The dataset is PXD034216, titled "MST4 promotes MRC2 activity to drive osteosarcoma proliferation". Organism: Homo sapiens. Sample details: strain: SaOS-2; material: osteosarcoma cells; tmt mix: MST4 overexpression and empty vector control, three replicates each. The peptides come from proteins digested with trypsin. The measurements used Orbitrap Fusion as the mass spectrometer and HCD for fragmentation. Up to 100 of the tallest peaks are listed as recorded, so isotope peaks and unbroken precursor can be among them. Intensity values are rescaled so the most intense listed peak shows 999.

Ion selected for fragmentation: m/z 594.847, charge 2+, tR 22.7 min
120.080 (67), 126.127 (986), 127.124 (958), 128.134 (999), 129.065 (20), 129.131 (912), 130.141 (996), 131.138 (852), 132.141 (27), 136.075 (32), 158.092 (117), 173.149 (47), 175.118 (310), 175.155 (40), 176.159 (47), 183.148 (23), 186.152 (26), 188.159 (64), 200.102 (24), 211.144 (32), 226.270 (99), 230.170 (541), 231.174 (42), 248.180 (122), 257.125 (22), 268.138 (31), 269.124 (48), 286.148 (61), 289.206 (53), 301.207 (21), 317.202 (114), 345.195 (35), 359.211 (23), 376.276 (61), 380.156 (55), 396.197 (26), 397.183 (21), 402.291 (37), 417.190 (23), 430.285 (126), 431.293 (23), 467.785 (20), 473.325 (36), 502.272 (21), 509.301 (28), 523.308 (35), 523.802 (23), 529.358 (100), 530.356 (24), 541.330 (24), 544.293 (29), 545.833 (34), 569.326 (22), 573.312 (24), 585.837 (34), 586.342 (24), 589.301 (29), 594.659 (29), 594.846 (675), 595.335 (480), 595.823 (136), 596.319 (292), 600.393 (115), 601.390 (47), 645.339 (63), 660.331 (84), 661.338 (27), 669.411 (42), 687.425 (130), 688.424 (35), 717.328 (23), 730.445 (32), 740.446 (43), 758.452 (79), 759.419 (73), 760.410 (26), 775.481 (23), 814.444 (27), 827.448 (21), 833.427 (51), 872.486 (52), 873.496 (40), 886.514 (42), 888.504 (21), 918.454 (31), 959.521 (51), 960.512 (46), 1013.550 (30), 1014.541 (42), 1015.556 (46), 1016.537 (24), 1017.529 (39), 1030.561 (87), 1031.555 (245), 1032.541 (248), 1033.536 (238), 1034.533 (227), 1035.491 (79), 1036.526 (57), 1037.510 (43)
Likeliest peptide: (+229.16)-SLVASAQQR (confidence 0.99)
Modified residues: a TMT 6/10/11-plex tag on the N-terminus
Elemental formula: C47[13C]4H90N15[15N]O16
Annotated peaks: 126.127 is reporter | 127.124 is reporter | 128.134 is reporter | 129.131 is reporter | 130.141 is reporter | 131.138 is reporter | 132.141 is reporter 13C | 158.092 is y1-NH3 | 175.118 is y1 | 230.170 is cleaved tag | 231.174 is cleaved tag 13C | 286.148 is y2-NH3 | 289.206 is a1 | 317.202 is b1 | 402.291 is a2 | 430.285 is b2 | 502.272 is y4 | 529.358 is b3 | 585.837 is precursor-H2O^2 | 586.342 is precursor-H2O^2 13C | 589.301 is y5 | 594.846 is precursor^2 | 600.393 is b4 | 660.331 is y6 | 661.338 is y6 13C | 669.411 is b5-H2O | 687.425 is b5 | 688.424 is b5 13C | 740.446 is b6-H2O | 758.452 is b6 | 759.419 is y7 | 872.486 is y8 | 873.496 is y8 13C | 886.514 is b7